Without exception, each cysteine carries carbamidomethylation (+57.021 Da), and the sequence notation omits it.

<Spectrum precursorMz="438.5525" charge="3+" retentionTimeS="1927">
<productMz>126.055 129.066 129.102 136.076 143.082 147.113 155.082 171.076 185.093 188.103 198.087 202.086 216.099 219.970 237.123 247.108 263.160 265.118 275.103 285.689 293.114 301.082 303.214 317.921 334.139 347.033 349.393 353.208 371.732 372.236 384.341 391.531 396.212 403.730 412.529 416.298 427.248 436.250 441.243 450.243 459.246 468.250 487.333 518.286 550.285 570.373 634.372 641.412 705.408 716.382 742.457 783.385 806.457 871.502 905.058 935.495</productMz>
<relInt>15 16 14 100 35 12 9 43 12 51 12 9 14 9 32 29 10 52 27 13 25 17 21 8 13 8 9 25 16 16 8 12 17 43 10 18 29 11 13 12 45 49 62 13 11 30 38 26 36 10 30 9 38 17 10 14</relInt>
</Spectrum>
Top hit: NTYETAM[Oxidation]AIRK
Estimated confidence: 90%
Modifications: oxidation on M7; Theoretical neutral mass: 1312.6445 Da; Cleavages seen: 9 of 10; Protein match: Large ribosomal subunit protein uL22 (LOC113503318, A0A7E5WJV7); Protein positions: 28-38; Neutral mass: 1312.636 Da; Order not fixed by the main ion series: N1-T2
Annotation: 147.113 = y1; 303.214 = y2; 416.298 = y3; 487.333 = y4; 634.372 = y5; 705.408 = y6; 353.208 = y6^2+; 806.457 = y7; 403.730 = y7^2+; 935.495 = y8; 468.250 = y8^2+; 216.099 = b2; 129.102 = y1-18; 570.373 = y5-64; 641.412 = y6-64; 742.457 = y7-64; 371.732 = y7-64^2+; 871.502 = y8-64; 459.246 = y8-18^2+; 198.087 = b2-18; 188.103 = a2; 237.123 = int. TY-28; 247.108 = int. TY-18; 265.118 = int. TY; 275.103 = int. YE-18; 293.114 = int. YE; 136.076 = imm(Y)

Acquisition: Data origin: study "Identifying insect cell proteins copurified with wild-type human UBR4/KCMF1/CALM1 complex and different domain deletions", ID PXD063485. Derived from Trichoplusia ni. The sample: strain: High Five cells; material: purified recombinant human UBR4/KCMF1/CALM1 complex with copurified insect proteins; extract: HisTrap affinity and size-exclusion purification. The proteins had been digested by trypsin. Data were collected with HCD fragmentation on Orbitrap Exploris 480.